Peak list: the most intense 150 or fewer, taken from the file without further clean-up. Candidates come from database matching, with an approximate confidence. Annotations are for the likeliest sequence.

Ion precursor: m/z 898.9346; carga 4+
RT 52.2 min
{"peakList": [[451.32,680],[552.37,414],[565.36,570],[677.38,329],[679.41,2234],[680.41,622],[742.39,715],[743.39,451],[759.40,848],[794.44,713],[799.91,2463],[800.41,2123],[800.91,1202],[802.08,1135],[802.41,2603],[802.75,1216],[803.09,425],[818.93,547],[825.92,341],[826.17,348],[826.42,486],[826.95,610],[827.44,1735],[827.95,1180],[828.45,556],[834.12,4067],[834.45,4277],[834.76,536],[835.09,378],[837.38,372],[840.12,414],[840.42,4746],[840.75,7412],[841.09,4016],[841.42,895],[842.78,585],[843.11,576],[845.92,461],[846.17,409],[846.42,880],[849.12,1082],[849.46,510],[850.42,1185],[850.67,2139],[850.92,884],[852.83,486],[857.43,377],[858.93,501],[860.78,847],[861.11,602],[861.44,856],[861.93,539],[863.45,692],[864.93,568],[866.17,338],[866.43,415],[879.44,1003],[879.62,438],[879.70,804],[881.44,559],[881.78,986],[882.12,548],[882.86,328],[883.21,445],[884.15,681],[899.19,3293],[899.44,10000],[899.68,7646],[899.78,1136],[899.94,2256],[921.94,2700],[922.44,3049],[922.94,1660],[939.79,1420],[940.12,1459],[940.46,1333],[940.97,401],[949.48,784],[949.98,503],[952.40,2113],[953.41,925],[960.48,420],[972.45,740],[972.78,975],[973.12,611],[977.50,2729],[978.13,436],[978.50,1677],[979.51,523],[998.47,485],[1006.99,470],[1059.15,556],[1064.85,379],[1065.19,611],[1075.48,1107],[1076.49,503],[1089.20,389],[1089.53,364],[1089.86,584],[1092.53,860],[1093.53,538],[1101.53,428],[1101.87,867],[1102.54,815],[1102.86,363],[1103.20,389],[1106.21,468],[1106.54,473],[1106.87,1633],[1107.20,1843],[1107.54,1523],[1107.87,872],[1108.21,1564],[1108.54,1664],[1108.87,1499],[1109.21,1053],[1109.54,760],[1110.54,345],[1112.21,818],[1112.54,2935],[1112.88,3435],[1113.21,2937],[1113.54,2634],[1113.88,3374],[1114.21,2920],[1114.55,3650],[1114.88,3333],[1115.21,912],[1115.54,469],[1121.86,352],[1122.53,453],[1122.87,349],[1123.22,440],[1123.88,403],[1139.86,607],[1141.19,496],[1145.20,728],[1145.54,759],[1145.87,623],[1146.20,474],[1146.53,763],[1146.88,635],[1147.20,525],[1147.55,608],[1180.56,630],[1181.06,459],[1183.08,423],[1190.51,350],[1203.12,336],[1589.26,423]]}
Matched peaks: y1 at 451.32 | y2 at 565.36 | y3 at 679.41 | y4 at 794.44 | y6 at 1075.48 | b4 at 837.38 | b5 at 952.40 | b7++ at 742.39 | b8++ at 799.91 | b10++ at 921.94 | b12+++ at 802.08 | y5-H3PO4 at 863.45 | y6-H3PO4 at 977.50 | y9-H3PO4++ at 826.95 | internal-K[+304.2071]DE at 677.38 | y3 isotope at 680.41 | b8++ isotope at 800.41 | b8++ 2nd isotope at 800.91 | b12+++ isotope at 802.41 | b12+++ 2nd isotope at 802.75 | b12+++ 3rd isotope at 803.09 | b10++ isotope at 922.44 | b10++ 2nd isotope at 922.94 | b5 isotope at 953.41 | y6-H3PO4 isotope at 978.50 | y6-H3PO4 2nd isotope at 979.51 | y6 isotope at 1076.49
Best candidate: [+304.2071]-NC[+57.0215]EEDVK[+304.2071]DEDK[+304.2071]ENNS[+79.9663]DNNK[+304.2071]
Confidence: 0.99
Next best: -
PTMs: a TMTpro tag on the N-terminus, carbamidomethylation on C2, a TMTpro tag on K7, a TMTpro tag on K11, phosphorylation on S15 and a TMTpro tag on K19 | Chemical formula: C119[13C]28H239N32[15N]8O58PS | Calculated monoisotopic mass: 3591.7142 Da | Error: -1.4 ppm | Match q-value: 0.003 | Taxon: Plasmodium falciparum | Observed mass: 3591.709 Da | Residues whose order the peaks leave open: N1-E4, V6-K7, E9-D10, K11-E12, N14-S15

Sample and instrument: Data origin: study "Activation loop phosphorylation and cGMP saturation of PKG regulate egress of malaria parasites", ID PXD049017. Species sampled: Plasmodium falciparum 3D7. The sample: strain: 3D7; material: schizonts; treatment: compound 2 for 2 h then washout for 15 min; extract: phosphopeptides (SMOAC TiO2 and Fe-NTA), high pH reversed-phase fraction; tmt mix: PKG-GFP control, pkg T695A and pkg T695E lines (rapamycin treated), 3 biological x 2 technical replicates; fraction: 4. Peptides were generated by digestion with trypsin. Tandem mass spectra were obtained on Orbitrap Eclipse by means of CID fragmentation.